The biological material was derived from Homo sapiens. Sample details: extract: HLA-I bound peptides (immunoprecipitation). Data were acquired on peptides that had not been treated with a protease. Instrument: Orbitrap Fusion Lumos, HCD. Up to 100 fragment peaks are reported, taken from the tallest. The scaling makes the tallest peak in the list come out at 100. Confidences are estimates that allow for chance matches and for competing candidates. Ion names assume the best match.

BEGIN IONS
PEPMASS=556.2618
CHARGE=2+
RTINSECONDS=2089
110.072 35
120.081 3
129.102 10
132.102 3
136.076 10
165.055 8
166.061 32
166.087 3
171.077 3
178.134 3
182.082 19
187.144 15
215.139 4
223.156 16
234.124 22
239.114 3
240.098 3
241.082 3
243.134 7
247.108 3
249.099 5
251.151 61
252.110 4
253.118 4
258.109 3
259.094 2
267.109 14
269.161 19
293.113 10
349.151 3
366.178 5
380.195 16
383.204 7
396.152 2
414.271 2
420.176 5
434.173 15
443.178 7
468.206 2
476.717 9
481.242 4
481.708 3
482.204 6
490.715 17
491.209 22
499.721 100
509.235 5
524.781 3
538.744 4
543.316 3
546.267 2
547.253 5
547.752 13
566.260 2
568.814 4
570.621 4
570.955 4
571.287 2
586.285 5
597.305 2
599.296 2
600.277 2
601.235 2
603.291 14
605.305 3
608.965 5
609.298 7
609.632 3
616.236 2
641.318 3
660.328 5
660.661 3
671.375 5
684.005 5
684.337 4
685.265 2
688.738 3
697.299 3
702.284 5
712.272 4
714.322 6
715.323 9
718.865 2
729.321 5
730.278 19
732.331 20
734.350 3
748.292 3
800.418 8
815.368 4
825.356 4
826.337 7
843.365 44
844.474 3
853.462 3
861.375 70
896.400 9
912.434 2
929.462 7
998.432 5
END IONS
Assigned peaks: immonium H (110.072) | y1 (132.102) | immonium Y (136.076) | a2 (223.156) | int(HE-CO) (239.114) | int(EE-H2O) (241.082) | int(HE-H2O) (249.099) | b2 (251.151) | int(NH) (252.110) | int(EE) (259.094) | int(HE) (267.109) | y2 (269.161) | y3-NH3 (366.178) | b3 (380.195) | y3 (383.204) | int(HEE) (396.152) | a4 (481.242) | b8-H2O^2+ (481.708) | b8-NH3^2+ (482.204) | b8^2+ (490.715) | y8-NH3^2+ (491.209) | y8^2+ (499.721) | b4 (509.235) | y4 (546.267) | prec-H2O^2+ (547.253) | prec-NH3^2+ (547.752) | b5 (566.260) | y5 (603.291) | y6-H2O (714.322) | b6 (729.321) | y6 (732.331) | a7 (815.368) | b7-H2O (825.356) | b7-NH3 (826.337) | b7 (843.365) | y7 (861.375) | y8 (998.432)
What it could be:
1) IHEEGYNHL | secure
Mass error: -0.3 ppm
Matched intensity: 61%
Bonds covered: 8 of 8
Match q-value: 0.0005
Organism: Homo sapiens
Measured neutral mass: 1110.509 Da